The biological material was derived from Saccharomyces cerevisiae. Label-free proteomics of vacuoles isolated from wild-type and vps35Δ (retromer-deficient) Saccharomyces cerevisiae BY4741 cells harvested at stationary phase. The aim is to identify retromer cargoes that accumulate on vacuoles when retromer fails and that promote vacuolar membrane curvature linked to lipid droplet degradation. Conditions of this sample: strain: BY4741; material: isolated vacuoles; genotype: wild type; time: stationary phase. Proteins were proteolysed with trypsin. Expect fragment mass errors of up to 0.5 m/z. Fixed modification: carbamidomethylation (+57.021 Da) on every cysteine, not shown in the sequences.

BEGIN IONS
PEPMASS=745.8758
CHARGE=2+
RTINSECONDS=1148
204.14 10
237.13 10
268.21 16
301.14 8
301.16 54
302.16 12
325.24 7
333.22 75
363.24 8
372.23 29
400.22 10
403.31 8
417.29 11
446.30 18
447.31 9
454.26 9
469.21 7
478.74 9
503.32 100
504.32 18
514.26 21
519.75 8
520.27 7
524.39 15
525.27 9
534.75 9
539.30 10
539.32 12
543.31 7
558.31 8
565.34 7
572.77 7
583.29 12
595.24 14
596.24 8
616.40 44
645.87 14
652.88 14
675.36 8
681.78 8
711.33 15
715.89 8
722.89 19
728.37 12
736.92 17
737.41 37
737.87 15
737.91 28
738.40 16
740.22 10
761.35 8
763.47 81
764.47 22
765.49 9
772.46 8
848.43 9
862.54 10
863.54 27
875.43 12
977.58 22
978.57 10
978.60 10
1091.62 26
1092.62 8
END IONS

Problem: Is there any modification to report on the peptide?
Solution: None to report.

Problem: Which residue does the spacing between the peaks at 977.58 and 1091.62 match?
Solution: Between the peaks lies a gap of 114.04, matching asparagine (N), for which the residue mass is 114.04.

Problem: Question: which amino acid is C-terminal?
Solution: Lysine, K.

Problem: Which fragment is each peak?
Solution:
| m/z | ion |
|---|---|
| 301.16 | b3 |
| 333.22 | y3 |
| 372.23 | a4 |
| 400.22 | b4 |
| 446.30 | y4 |
| 503.32 | y5 |
| 504.32 | y5 M+1 |
| 514.26 | b5 |
| 616.40 | y6 |
| 652.88 | y12++ |
| 711.33 | b7-NH3 |
| 728.37 | b7 |
| 736.92 | parent-H2O++ |
| 763.47 | y7 |
| 764.47 | y7 M+1 |
| 862.54 | y8 |
| 875.43 | b8 |
| 977.58 | y9 |
| 978.57 | y9 M+1 |
| 1091.62 | y10 |
| 1092.62 | y10 M+1 |

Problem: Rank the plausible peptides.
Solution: GENVNDVFLGIGEK
P(correct): 99%

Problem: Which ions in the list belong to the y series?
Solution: y3, y4, y5, y6, y7, y8, y9, y10 and y12.

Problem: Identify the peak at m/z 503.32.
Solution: It is y5 at m/z 503.32: the last 5 residues (GIGEK), charge 1+.